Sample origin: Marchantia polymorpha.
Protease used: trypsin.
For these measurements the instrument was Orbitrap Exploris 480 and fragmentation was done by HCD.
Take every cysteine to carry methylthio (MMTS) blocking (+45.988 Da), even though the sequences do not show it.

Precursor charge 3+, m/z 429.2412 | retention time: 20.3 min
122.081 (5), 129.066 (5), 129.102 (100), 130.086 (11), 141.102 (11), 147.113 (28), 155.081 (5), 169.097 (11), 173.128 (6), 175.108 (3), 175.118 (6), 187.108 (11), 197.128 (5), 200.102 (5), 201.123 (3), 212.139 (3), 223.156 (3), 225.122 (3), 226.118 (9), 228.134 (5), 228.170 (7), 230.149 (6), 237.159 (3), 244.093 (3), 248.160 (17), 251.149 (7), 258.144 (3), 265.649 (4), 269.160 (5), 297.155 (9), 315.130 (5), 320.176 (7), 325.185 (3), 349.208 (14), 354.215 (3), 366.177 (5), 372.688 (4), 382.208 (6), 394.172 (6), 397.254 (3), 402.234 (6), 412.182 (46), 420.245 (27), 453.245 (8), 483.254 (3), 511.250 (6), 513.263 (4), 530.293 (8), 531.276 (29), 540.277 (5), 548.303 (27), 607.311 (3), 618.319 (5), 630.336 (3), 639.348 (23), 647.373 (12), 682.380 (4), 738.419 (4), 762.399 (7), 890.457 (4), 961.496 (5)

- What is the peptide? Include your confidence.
  VKPAGADVQATTK
Estimated probability: 99%
Competing matches: none in contention

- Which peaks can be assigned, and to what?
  {"internal AG": 129.066, "y1-H2O": 129.102, "y1-NH3": 130.086, "internal PA-CO": 141.102, "y1": 147.113, "internal PA": 169.097, "y3 2+": 175.108, "internal QA": 200.102, "internal PAG": 226.118, "internal VQ": 228.134, "b2": 228.170, "y2-H2O": 230.149, "internal GAD": 244.093, "y2": 248.160, "y5-H2O 2+": 265.649, "internal PAGA": 297.155, "internal AGAD": 315.130, "b7 2+": 320.176, "y3": 349.208, "internal KPAG": 354.215, "y4-H2O": 402.234, "internal PAGAD": 412.182, "y4": 420.245, "internal PAGADV": 511.250, "y5-H2O": 530.293, "y5-NH3": 531.276, "y5": 548.303, "b7": 639.348, "y6": 647.373, "b8": 738.419, "y7": 762.399, "y9": 890.457, "y10": 961.496}